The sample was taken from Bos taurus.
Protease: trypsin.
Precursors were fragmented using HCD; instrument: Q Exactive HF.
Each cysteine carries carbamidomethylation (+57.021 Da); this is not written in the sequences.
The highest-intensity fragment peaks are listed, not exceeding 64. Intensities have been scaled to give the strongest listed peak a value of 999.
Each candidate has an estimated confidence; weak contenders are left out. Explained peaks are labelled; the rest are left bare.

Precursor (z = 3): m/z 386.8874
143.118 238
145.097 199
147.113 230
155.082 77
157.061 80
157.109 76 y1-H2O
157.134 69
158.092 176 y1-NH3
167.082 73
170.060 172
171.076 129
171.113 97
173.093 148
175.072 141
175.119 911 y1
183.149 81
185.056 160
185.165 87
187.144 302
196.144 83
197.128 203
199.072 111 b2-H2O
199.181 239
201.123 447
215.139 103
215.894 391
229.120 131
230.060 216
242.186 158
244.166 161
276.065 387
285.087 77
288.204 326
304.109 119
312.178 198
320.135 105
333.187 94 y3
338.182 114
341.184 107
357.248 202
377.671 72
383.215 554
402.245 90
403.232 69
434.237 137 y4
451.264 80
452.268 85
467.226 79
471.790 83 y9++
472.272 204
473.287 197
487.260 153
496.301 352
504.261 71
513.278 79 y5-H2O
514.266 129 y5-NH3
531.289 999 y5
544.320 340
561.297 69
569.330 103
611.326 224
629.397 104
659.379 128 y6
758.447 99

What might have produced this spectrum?
ESGLLKPTSAR
Est. probability: 99%
Other contenders: none in contention

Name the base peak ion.
For m/z 531.289, the assignment is y5: the last 5 residues (PTSAR), charge 1+.